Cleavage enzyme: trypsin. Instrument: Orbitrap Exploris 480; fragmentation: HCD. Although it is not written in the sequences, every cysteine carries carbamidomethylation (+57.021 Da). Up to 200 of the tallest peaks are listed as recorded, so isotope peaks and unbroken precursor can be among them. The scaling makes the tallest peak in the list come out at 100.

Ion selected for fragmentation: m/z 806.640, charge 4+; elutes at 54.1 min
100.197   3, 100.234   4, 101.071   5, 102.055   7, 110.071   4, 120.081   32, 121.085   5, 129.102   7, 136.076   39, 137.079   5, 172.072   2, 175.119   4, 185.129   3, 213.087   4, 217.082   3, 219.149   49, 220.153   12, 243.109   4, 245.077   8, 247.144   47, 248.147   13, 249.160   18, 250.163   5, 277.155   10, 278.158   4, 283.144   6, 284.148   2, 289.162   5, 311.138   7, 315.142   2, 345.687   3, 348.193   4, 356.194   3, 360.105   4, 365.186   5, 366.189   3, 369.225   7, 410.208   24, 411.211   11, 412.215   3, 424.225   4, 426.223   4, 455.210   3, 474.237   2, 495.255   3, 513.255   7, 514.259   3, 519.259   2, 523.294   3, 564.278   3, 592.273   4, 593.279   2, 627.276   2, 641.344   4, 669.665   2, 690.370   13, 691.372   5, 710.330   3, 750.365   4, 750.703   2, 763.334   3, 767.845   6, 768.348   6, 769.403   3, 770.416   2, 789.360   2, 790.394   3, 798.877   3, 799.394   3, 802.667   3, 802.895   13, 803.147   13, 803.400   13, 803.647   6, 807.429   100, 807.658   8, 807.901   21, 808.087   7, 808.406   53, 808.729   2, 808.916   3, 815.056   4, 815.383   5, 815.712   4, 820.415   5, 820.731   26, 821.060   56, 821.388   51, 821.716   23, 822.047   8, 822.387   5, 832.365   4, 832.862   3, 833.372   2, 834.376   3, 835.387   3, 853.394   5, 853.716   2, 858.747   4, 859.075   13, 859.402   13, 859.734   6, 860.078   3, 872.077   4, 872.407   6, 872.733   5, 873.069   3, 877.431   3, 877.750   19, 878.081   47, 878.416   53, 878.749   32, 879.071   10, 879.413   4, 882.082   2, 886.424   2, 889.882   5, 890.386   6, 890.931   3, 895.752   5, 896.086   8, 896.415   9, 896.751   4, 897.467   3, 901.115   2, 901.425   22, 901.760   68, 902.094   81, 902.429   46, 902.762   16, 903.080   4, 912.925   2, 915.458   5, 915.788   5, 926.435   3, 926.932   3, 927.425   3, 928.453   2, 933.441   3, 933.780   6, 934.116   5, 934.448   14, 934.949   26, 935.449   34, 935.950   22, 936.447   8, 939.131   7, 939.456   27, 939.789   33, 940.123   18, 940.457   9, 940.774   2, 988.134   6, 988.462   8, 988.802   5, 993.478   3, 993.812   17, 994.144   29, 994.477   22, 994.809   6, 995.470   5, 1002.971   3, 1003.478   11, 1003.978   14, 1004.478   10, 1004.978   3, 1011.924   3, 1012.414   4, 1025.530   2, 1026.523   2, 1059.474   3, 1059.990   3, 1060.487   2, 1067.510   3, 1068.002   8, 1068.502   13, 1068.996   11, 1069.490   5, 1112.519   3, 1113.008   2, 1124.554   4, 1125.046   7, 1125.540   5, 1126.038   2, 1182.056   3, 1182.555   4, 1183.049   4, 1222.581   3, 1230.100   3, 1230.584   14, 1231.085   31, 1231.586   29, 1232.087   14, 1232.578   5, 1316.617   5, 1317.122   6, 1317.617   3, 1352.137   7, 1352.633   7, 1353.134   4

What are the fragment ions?
175.119 y1 +R, 289.162 y3 +GG, 426.223 y4 +H, 513.255 y5 +S, 641.344 y6 +K, 769.403 y7 +Q, 897.467 y8 +Q, 1025.530 y9 +Q, 934.448 y16²⁺, 1002.971 y17²⁺ +H, 1067.510 y18²⁺ +E, 1230.100 y21²⁺ +PDI, 247.144 b2 +VF, 410.208 b3 +Y, 523.294 b4 +L, 933.441 b24³⁺, 219.149 a2, 243.109 AGN internal, 348.193 YLA internal, 356.194 LAGN internal, 424.225 FYL internal, 592.273 PDIEH internal, 101.071 immonium Q, 102.055 immonium E, 110.071 immonium H, 120.081 immonium F, 136.076 immonium Y, 121.085 immonium F iso1, 137.079 immonium Y iso1, 220.153 a2 iso1, 248.147 b2 iso1, 411.211 b3 iso1, 412.215 b3 iso2, 514.259 y5 iso1, 593.279 PDIEH internal iso1, 933.780 b24³⁺ iso1, 934.116 b24³⁺ iso2, 934.949 y16²⁺ iso1, 935.449 y16²⁺ iso2, 935.950 y16²⁺ iso3

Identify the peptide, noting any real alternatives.
VFYLAGNPDIEHPETMQQQQQQKSHGGR
Assignment confidence: 99%
Alternative assignments: nothing close

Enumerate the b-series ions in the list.
b2, b3, b4 and b24.